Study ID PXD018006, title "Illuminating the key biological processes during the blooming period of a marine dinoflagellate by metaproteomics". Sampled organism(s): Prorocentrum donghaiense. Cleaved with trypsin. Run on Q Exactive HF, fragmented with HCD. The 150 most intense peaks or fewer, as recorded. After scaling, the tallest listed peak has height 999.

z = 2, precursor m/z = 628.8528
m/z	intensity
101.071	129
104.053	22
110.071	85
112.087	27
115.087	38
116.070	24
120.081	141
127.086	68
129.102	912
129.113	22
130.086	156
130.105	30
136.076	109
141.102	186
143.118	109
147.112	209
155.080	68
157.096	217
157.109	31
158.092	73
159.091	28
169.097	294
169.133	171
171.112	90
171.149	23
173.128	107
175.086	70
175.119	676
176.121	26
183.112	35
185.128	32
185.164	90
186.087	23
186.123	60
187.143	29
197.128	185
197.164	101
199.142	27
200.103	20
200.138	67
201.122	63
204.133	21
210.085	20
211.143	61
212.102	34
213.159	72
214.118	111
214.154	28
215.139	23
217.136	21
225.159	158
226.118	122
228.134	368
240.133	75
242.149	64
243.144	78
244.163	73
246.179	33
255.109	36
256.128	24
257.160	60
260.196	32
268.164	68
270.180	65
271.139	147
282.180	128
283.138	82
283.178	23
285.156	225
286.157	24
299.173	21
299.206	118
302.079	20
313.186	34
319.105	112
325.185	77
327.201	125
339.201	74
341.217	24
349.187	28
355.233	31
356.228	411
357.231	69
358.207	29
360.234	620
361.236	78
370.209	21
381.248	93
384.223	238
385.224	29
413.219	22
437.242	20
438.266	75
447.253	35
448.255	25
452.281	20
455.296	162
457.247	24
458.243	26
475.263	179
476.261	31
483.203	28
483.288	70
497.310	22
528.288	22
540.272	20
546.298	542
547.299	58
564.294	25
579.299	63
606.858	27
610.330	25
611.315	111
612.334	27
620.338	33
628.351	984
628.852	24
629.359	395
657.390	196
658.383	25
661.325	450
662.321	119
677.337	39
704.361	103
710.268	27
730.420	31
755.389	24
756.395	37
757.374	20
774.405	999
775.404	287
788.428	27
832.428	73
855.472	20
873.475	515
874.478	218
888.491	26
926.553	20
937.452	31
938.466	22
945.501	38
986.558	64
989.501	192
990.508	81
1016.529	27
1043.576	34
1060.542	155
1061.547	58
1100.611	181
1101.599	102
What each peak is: 175.119 = y(1) +R, 360.234 = y(3) +GK, 475.263 = y(4) +N(+0.98), 546.298 = y(5) +A, 661.325 = y(6) +D, 774.405 = y(7) +L, 873.475 = y(8) +V, 437.242 = y(8)^2, 986.558 = y(9) +L, 1043.576 = y(10) +G, 1100.611 = y(11) +G, 157.096 = b(2) +GV, 214.118 = b(3) +G, 271.139 = b(4) +G, 384.223 = b(5) +L, 483.288 = b(6) +V, 157.109 = y(1)-H2O, 158.092 = y(1)-NH3, 457.247 = y(4)-H2O, 756.395 = y(7)-H2O, 757.374 = y(7)-NH3, 855.472 = y(8)-H2O, 937.452 = b(11)-NH3, 129.102 = a(2), 186.123 = a(3), 243.144 = a(4), 356.228 = a(5), 455.296 = a(6), 620.338 = parent-NH3^2, 628.852 = parent^2, 143.118 = internal GL-CO, 171.112 = internal GL, 185.164 = internal LV-CO, 213.159 = internal LV, 228.134 = internal GGL, 270.180 = internal GLV, 327.201 = internal VGGL, 112.087 = immonium R-NH3, 129.113 = immonium R, 130.105 = a(2) isotope, 176.121 = y(1) isotope, 357.231 = a(5) isotope, 361.236 = y(3) isotope, 385.224 = b(5) isotope, 547.299 = y(5) isotope, 775.404 = y(7) isotope, 874.478 = y(8) isotope
Best candidate: GVGGLVLDAN(+0.98)GKR
Estimated confidence: 98%
Modifications: deamidation on N10; Elemental formula: C53H93N17O18; Calculated mass: 1255.6884 Da; Precursor mass error: +2.1 ppm; Explained intensity: 52%; Bonds covered: 10 of 12; Neutral mass: 1255.691 Da; Order taken from the database: G1-V2, G11-K12